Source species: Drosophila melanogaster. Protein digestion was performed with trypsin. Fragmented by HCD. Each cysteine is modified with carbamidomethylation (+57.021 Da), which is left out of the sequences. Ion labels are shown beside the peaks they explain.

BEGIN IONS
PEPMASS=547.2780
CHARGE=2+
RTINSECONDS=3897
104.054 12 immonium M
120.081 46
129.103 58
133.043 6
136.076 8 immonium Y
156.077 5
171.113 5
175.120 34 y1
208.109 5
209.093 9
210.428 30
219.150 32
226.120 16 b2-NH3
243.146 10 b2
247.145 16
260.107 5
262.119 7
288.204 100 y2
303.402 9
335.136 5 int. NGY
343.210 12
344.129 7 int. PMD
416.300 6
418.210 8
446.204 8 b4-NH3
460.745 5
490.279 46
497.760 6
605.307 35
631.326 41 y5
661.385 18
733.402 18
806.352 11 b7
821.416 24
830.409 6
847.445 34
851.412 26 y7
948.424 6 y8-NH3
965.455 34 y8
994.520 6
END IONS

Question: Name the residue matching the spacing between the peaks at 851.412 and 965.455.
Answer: The interval measures 114.043 and matches asparagine (N), residue mass 114.043.

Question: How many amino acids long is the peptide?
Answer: Number of residues: 9.

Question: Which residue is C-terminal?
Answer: Arginine (R)

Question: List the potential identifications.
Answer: KNGYPMDIR (very high, 99%)
Likely also present: VFNKDFPAR/2 at m/z 547.30, with b2 at 247.145 | y3 at 343.210 | y4 at 490.279 | y5 at 605.307 | y6 at 733.402 | y7 at 847.445 | y8 at 994.520